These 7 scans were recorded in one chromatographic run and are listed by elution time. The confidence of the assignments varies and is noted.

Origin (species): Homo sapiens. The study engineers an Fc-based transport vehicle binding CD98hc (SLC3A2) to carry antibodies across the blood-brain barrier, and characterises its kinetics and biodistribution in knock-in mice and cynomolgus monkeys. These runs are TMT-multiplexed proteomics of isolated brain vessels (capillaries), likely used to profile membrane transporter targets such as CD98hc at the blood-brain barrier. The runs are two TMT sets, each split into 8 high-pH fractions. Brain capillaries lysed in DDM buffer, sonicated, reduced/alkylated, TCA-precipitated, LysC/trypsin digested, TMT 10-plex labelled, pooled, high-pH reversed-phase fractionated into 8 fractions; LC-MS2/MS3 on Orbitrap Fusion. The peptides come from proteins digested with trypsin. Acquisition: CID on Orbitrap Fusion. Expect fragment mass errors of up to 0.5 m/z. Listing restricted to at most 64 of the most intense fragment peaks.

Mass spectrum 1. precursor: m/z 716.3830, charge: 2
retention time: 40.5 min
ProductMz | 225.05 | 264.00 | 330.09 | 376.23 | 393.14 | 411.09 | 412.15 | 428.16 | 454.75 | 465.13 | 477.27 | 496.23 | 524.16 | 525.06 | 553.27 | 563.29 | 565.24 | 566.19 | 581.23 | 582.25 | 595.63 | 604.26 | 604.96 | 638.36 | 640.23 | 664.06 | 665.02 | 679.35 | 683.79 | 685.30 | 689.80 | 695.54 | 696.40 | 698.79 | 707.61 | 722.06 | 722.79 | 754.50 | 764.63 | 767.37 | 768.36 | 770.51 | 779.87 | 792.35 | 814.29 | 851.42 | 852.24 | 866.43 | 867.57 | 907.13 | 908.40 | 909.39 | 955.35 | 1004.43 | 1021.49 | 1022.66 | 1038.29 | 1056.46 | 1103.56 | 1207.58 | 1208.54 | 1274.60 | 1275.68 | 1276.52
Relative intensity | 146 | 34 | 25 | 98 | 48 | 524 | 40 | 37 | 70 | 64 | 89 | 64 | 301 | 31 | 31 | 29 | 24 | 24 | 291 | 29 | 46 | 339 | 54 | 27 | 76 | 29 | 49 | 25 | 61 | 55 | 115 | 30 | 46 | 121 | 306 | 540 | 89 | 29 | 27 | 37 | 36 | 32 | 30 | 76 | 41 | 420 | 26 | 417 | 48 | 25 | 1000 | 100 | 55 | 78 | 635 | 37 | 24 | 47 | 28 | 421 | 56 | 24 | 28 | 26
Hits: {"SHWLGPNYTK(+229.16)": 0.99}
Molecular formula: C64[13C]4H99N16[15N]O17 | Calculated monoisotopic mass: 1430.7509 Da | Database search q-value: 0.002 | Precursor neutral mass: 1430.751 Da
Annotated peaks:
376.23	y1+
477.27	y2+
640.23	y3+
754.50	y4+
851.42	y5+
908.40	y6+
454.75	y6++
1021.49	y7+
1207.58	y8+
604.26	y8++
225.05	b2+
411.09	b3+
524.16	b4+
581.23	b5+
792.35	b7+
955.35	b8+
1056.46	b9+
1004.43	y7-NH3+
393.14	b3-H2O+
563.29	b5-H2O+
496.23	a4+
553.27	a5+
707.61	p-H2O++
412.15	b3+ isotope
525.06	b4+ isotope
582.25	b5+ isotope
852.24	y5+ isotope
909.39	y6+ isotope
1022.66	y7+ isotope
1208.54	y8+ isotope

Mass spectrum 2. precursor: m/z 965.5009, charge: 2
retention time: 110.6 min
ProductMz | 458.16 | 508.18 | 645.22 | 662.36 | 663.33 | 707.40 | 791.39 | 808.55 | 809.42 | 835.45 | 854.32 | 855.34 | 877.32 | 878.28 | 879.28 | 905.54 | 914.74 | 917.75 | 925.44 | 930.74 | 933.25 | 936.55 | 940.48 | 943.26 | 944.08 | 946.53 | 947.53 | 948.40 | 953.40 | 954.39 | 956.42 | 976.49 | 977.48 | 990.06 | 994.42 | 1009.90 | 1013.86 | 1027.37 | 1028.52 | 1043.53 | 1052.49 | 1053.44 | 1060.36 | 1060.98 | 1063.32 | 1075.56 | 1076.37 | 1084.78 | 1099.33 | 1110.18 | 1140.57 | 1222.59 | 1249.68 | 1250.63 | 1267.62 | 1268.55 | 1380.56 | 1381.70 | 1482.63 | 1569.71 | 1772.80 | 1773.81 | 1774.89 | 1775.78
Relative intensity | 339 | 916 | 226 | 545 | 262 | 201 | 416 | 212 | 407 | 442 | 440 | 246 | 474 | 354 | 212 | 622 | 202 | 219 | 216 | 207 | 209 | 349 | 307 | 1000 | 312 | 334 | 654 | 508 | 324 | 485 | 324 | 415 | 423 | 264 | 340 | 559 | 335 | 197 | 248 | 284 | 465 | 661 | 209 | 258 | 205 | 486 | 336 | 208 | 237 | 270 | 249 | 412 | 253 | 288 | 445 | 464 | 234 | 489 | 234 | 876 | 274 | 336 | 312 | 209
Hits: {"(+229.16)-MSTGTFVVSQ(+0.98)PLNYR": 0.40}
Precursor neutral mass: 1928.987 Da
Annotated peaks:
662.36	y5+
791.39	y6+
977.48	y8+
1381.70	y12+
1482.63	y13+
1569.71	y14+
707.40	b5+
854.32	b6+
953.40	b7+
1052.49	b8+
1268.55	b10+
645.22	y5-NH3+
1250.63	b10-H2O+
925.44	a7+
956.42	p-H2O++
663.33	y5+ isotope
855.34	b6+ isotope

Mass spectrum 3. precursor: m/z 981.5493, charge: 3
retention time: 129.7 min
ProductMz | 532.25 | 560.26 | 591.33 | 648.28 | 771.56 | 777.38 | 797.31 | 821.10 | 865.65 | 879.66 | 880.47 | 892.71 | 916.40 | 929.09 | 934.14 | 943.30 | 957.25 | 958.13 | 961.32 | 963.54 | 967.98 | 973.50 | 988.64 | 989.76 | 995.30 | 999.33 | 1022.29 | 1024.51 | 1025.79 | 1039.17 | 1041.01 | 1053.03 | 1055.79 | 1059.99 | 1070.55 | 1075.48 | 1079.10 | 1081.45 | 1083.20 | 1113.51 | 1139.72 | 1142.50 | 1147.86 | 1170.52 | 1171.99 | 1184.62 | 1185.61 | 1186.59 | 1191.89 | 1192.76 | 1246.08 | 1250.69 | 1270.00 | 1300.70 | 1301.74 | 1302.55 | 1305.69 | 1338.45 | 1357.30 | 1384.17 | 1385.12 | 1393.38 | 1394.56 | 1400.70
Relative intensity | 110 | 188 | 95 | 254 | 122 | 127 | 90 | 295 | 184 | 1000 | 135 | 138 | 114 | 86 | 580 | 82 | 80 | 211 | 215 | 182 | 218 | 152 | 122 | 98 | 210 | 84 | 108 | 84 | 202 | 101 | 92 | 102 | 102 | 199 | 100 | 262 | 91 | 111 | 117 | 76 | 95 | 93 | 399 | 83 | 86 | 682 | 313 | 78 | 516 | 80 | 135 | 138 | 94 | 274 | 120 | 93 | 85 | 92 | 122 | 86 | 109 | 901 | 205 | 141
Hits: {"(+229.16)-LGC(+57.02)PGFTLPEVK(+229.16)PNPVEGGASK(+229.16) picked at isotope +1": 0.85}
Molecular formula: C124[13C]12H220N29[15N]3O37S | Calculated monoisotopic mass: 2940.6351 Da | Precursor neutral mass: 2941.626 Da (M+1 peak)
Annotated peaks:
591.33	y4+
648.28	y5+
777.38	y6+
973.50	y8+
1184.62	y10+
771.56	y11++
821.10	y12++
934.14	y14++
1041.01	y16++
1191.89	y19++
1300.70	y21++
560.26	b3+
1075.48	b8+
1400.70	b11+
879.66	b12++
1083.20	b16++
1147.86	b17++
1070.55	y9-NH3+
1024.51	b15-H2O++
532.25	a3+
1185.61	y10+ isotope

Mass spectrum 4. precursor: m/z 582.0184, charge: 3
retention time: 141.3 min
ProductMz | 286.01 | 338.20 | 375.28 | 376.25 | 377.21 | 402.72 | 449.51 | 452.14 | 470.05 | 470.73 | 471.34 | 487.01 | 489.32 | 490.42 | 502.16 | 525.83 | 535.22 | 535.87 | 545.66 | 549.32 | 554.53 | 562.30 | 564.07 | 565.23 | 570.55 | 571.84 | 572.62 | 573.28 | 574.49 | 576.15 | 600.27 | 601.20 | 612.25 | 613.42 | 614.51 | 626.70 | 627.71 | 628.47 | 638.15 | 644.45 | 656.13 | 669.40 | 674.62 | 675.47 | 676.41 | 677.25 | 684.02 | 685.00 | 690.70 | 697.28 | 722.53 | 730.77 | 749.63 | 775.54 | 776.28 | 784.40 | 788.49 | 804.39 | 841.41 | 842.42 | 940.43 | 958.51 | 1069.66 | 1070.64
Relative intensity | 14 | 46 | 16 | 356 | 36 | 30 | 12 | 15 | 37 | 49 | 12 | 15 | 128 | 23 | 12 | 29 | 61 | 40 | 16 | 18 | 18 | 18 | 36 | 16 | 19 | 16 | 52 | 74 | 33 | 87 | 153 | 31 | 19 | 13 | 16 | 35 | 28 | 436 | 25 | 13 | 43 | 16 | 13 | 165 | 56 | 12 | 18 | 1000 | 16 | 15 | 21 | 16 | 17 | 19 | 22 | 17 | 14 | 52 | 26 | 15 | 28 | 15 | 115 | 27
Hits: {"(+229.16)-ASVIPSGVEWIK(+229.16)": 0.99}
Molecular formula: C76[13C]8H136N16[15N]2O21 | Calculated monoisotopic mass: 1743.0337 Da | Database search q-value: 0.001 | Precursor neutral mass: 1743.033 Da
Annotated peaks:
376.25	y1+
489.32	y2+
675.47	y3+
338.20	y3++
804.39	y4+
402.72	y4++
722.53	y11++
600.27	b4+
841.41	b7+
940.43	b8+
470.73	b8++
1069.66	b9+
535.22	b9++
628.47	b10++
685.00	b11++
576.15	p-H2O+++
377.21	y1+ isotope
490.42	y2+ isotope
601.20	b4+ isotope
676.41	y3+ isotope
842.42	b7+ isotope
1070.64	b9+ isotope

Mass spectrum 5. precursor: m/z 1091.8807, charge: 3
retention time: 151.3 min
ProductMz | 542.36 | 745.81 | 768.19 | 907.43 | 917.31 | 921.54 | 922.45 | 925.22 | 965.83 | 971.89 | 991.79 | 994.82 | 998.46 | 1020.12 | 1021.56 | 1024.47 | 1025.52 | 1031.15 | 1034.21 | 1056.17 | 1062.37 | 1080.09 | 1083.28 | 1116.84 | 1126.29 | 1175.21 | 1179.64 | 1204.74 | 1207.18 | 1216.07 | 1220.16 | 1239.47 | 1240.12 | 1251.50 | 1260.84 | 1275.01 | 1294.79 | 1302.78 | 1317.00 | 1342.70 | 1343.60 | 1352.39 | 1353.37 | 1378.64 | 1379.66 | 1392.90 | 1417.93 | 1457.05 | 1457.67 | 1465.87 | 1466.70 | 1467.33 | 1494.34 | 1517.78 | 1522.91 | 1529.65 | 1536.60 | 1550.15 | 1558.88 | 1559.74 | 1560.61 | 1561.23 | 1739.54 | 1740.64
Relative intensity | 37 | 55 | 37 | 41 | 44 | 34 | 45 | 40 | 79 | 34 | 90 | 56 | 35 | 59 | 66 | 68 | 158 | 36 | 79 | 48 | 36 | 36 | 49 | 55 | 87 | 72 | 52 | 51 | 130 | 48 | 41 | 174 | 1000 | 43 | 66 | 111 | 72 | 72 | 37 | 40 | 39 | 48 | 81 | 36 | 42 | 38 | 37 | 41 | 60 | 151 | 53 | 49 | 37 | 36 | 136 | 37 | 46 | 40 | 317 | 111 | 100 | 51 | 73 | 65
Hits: {"(+229.16)-GGPEVQQVPAGERPLWFIC(+57.02)SGMGTQ(+0.98)WR": 0.60}
Precursor neutral mass: 3272.620 Da
Annotated peaks:
1529.65	y12+
1175.21	y20++
1465.87	y25++
1494.34	y26++
1024.47	b8+
1378.64	b12+
768.19	b13++
1392.90	b24++
907.43	b7-H2O+
1240.12	b21-NH3++
1239.47	y21++ or b21-H2O++

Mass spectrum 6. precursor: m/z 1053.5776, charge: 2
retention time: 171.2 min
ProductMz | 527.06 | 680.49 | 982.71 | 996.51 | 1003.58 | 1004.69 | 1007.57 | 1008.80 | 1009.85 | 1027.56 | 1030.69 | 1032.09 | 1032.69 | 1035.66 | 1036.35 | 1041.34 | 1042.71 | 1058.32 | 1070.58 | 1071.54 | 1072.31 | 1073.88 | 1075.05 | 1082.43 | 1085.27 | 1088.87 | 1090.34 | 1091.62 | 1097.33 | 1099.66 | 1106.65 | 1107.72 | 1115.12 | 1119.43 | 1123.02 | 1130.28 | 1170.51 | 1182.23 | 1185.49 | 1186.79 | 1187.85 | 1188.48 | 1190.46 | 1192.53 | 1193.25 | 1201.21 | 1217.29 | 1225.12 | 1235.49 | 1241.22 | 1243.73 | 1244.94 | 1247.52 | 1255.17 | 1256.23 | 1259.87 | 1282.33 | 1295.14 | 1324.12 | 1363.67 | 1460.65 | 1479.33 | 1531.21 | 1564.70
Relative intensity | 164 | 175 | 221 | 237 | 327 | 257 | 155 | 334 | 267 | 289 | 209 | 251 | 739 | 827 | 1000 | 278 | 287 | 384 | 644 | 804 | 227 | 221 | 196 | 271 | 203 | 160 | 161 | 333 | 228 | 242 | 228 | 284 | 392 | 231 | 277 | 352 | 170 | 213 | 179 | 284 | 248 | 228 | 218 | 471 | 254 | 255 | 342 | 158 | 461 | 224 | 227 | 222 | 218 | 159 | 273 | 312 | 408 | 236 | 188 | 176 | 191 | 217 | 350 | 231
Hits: {"(+229.16)-SATAM(+15.99)SGRGSVLASLSPLR": 0.15, "(+229.16)-AAAVSSGFDGAIQ(+0.98)LVSLGGR": 0.15, "(+229.16)-AAAVSSGFDGAIQLVSLGGR picked at isotope +1": 0.05}
Precursor neutral mass: 2105.141 Da
Annotated peaks (first sequence):
1042.71	y10+
1099.66	y11+
1007.57	b8+
1363.67	b12+

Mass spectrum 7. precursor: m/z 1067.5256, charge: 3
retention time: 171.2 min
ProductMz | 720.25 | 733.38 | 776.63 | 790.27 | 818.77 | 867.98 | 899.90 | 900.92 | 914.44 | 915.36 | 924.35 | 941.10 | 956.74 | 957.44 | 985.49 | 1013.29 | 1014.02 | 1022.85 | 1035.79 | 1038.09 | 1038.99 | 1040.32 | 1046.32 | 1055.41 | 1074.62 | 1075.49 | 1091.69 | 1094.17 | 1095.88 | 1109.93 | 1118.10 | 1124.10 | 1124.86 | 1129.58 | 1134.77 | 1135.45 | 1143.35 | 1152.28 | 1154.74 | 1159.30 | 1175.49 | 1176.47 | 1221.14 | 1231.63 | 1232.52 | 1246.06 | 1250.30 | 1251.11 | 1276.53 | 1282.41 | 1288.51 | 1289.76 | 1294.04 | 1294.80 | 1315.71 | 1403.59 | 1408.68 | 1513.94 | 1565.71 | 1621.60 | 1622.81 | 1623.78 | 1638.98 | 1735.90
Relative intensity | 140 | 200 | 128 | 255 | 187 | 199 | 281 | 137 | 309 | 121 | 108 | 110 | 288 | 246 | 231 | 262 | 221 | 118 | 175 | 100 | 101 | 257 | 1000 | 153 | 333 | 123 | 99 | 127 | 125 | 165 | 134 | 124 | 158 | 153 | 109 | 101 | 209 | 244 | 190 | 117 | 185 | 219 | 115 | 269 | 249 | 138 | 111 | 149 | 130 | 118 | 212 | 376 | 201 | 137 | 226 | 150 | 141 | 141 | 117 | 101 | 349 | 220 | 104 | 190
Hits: {"(+229.16)-DYEFM(+15.99)WNPHLGYILTC(+57.02)PSN(+0.98)LGTGLR": 0.50, "(+229.16)-DYEFM(+15.99)WNPHLGYILTC(+57.02)PSNLGTGLR picked at isotope +1": 0.20}
Deamidation and a 13C precursor both add about 1 Da.
Precursor neutral mass: 3199.555 Da
Annotated peaks (first sequence):
1176.47	y11+
1289.76	y12+
1565.71	y14+
1622.81	y15+
1735.90	y16+
985.49	y18++
1231.63	b7+
733.38	b9++
899.90	b12++
956.74	b13++
1013.29	b14++
1513.94	b24++
1134.77	b16-H2O++
1232.52	b7+ isotope
1623.78	y15+ isotope